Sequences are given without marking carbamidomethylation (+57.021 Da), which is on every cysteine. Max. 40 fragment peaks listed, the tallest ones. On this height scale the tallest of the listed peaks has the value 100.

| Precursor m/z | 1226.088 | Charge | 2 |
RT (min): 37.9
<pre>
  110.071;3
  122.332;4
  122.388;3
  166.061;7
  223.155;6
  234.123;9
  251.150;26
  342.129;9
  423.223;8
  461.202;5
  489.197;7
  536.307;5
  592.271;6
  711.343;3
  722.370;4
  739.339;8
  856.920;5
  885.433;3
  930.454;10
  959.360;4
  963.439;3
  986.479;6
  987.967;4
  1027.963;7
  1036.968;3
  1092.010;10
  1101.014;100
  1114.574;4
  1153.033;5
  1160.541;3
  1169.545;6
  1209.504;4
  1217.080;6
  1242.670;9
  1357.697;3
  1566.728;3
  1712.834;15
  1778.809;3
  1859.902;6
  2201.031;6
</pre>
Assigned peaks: 110.071 is immonium H, 223.155 is a_2, 251.150 is b_2, 342.129 is PED internal, 423.223 is y_3, 489.197 is PEDF internal, 536.307 is y_4, 592.271 is b_5, 711.343 is a_6, 722.370 is y_6, 739.339 is b_6, 856.920 is y_14²⁺, 885.433 is y_7, 930.454 is y_15²⁺, 986.479 is y_8, 987.967 is y_16²⁺, 1092.010 is y_18-H2O²⁺, 1101.014 is y_18²⁺, 1114.574 is y_9, 1153.033 is b_19²⁺, 1160.541 is y_19-H2O²⁺, 1169.545 is y_19²⁺, 1209.504 is b_10, 1217.080 is precursor-H2O²⁺, 1242.670 is y_10, 1357.697 is y_11, 1566.728 is b_13, 1712.834 is y_14, 1859.902 is y_15, 2201.031 is y_18
First choice: LHPEDFPEEDKKTYGEIFEK (99%)
Explained intensity: 86%
Bonds covered: 14 of 19
Species: Homo sapiens
Neutral mass: 2450.161 Da
Stretches of unproven order: P3-E4, P7-E9, G15-E16, F18-E19

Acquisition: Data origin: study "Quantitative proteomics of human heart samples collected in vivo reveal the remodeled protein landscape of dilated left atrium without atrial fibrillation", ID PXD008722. Taxon: Homo sapiens. Deep label-free proteomics of cardiac biopsies taken during mitral valve surgery from patients with mitral valve regurgitation and dilated left atrium but no atrial fibrillation, comparing right atrium, left atrium and left ventricle. These runs cover only right atrial biopsies from three individuals, each pre-fractionated into 12 high-pH fractions. Digestion was done with trypsin. Fragmentation was carried out by HCD, with Q Exactive as the instrument.